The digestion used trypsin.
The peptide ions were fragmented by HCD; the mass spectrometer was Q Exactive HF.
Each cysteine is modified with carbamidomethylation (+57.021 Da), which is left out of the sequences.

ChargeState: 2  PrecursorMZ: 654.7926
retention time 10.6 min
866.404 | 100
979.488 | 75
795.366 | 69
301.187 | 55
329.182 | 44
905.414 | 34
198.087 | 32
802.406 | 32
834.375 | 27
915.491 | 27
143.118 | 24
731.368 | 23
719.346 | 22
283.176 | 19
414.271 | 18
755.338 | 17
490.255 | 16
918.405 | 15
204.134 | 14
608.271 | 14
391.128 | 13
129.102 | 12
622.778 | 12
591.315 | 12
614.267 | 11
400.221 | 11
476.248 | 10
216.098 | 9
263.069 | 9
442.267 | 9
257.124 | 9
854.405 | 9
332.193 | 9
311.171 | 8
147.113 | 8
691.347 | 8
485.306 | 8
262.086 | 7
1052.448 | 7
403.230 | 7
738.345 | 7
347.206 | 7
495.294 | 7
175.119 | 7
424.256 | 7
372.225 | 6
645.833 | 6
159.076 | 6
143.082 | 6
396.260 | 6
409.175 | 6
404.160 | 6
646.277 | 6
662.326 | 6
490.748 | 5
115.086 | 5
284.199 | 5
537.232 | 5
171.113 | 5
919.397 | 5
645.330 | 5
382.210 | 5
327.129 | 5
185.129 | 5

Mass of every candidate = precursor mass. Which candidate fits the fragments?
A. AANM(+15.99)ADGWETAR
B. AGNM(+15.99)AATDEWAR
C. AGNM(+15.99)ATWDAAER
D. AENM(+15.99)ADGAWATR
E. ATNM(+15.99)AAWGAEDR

A fits best.

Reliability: fairly high, 90%
Peaks accounted for: 115.09 -> a2 | 143.08 -> b2 | 175.12 -> y1 | 257.12 -> b3 | 347.21 -> y3 | 404.16 -> b4 | 409.18 -> y7-NH3^2 | 476.25 -> y4 | 646.28 -> prec-NH3^2 | 662.33 -> y5 | 719.35 -> y6 | 834.38 -> y7 | 905.41 -> y8 | 1052.45 -> y9
Probably mixed in: GTGIIAGM(+15.99)TSAQGK/2 at m/z 654.34, with 147.11 -> y1 | 159.08 -> b2 | 204.13 -> y2 | 216.10 -> b3 | 329.18 -> b4 | 332.19 -> y3 | 403.23 -> y4 | 442.27 -> b5 | 738.35 -> y7 | 795.37 -> y8 | 866.40 -> y9 | 979.49 -> y10